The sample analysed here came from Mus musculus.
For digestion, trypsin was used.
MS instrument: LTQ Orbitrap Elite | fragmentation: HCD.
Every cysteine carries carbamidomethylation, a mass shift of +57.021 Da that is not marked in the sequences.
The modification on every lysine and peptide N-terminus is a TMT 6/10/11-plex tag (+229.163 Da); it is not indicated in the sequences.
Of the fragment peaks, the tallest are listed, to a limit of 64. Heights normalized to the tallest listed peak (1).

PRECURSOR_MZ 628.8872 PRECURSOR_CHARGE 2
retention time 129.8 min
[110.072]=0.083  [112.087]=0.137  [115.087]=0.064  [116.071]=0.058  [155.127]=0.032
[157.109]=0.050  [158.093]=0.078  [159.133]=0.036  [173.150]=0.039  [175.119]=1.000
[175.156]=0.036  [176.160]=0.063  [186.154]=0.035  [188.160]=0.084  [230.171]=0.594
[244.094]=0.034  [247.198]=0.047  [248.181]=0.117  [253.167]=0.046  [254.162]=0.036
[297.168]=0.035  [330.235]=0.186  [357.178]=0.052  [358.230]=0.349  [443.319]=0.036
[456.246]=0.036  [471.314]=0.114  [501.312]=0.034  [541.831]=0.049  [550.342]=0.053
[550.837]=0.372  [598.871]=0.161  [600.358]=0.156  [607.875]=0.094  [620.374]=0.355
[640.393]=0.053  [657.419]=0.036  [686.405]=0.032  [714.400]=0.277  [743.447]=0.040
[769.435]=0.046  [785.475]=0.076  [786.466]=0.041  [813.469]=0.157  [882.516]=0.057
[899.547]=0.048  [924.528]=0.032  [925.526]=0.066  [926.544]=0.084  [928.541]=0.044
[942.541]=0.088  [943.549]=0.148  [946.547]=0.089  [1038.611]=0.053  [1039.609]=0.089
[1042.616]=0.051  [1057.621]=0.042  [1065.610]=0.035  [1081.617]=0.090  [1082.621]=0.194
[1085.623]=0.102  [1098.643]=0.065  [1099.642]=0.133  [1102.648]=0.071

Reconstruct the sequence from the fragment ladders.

Neutral precursor mass: 1255.760 Da, from m/z 628.8872 at charge 2+.

y series | from C-terminus | start H2O + H+ (19.018):
y1 175.119: +156.101 = R
y? 657.419: +482.300 = residues not identified by this step
y? 786.466: +129.047 = E
y? 899.547: +113.081 = L/I
Subtracting the last y ion from MH+: 357.22 = Q with the terminal +229.16

We read the b series from the N-terminus, starting from a proton (1.007):
b1 358.230: +357.223 = Q with the terminal +229.16
b2 471.314: +113.084 = L/I
b3 600.358: +129.044 = E
b4 714.400: +114.042 = N
b5 813.469: +99.069 = V
The gap from the last b ion to the whole peptide (MH+, less water) is 425.29, which corresponds to residues not identified by this step

From b 813.469, y 175.119 and the neutral mass: 269.19 = possibly L/I + R

What the steps support is QLENV[269.19]R; they leave the rest open. Any L could be I.

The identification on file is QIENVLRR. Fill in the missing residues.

The gap of 269.19 is LR, calculated 269.185.
Peptide mass: 1255.756 Da (calculated).

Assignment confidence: 99%
Explained peaks: 112.09: Imm-R-NH3, 157.11: y1-H2O, 158.09: y1-NH3, 175.12: y1, 230.17: cleaved tag, 244.09: internal EN, 330.24: a1, 357.18: internal IEN, 358.23: b1, 443.32: a2, 456.25: internal IENV, 471.31: b2, 541.83: b7^2, 600.36: b3, 620.37: parent-NH3^2, 640.39: y5-NH3, 657.42: y5, 686.41: a4, 714.40: b4, 769.44: y6-NH3, 785.48: a5, 786.47: y6, 813.47: b5, 882.52: y7-NH3, 899.55: y7